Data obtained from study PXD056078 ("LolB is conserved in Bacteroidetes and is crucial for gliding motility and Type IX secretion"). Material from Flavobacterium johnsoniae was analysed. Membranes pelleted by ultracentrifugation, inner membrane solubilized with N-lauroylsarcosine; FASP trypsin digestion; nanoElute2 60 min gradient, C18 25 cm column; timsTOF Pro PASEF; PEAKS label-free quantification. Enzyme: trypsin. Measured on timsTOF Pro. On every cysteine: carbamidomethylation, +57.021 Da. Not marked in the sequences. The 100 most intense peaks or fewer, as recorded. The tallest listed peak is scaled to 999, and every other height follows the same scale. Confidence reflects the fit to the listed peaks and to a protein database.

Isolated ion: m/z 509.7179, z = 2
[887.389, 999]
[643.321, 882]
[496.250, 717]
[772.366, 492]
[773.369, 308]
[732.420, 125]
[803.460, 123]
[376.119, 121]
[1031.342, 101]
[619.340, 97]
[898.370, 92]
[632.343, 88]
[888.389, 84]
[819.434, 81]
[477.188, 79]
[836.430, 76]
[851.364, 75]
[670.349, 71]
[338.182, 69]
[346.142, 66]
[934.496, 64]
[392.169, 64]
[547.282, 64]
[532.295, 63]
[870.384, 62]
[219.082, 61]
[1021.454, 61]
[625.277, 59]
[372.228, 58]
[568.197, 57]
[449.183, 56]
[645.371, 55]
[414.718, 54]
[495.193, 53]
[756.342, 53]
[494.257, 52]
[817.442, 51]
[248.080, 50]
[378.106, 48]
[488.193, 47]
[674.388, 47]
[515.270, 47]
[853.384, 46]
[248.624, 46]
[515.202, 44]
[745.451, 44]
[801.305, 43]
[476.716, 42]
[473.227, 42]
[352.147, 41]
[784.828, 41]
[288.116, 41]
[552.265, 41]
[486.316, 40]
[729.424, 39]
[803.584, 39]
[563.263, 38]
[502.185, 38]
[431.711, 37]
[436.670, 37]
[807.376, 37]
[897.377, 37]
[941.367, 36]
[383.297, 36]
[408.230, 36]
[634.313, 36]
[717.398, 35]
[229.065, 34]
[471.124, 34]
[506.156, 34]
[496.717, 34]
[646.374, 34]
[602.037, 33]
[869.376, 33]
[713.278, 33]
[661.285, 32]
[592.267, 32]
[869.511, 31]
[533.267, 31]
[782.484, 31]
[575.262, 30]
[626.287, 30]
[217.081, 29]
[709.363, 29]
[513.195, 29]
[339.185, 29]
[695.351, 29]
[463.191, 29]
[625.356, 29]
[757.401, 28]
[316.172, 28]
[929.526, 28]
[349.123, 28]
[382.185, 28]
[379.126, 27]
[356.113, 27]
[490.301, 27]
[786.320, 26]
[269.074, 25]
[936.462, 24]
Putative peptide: MDEFSAYR
Probability correct: 99%
Modified residues: none
Molecular formula: C44H63N11O15S
Calculated monoisotopic mass: 1017.4226 Da
Mass error: -1.3 ppm
Explained intensity: 48%
Backbone bonds with an ion: 5 of 7
Protein's organism: Flavobacterium johnsoniae
Observed mass: 1017.421 Da
Residues the ladder does not order: S5-A6, Y7-R8
Annotated peaks: 219.082 is a2, 229.065 is b2-H2O, 338.182 is y2, 339.185 is y2 isotope, 376.119 is b3, 496.250 is y4, 643.321 is y5, 772.366 is y6, 773.369 is y6 isotope, 869.376 is y7-H2O, 887.389 is y7, 888.389 is y7 isotope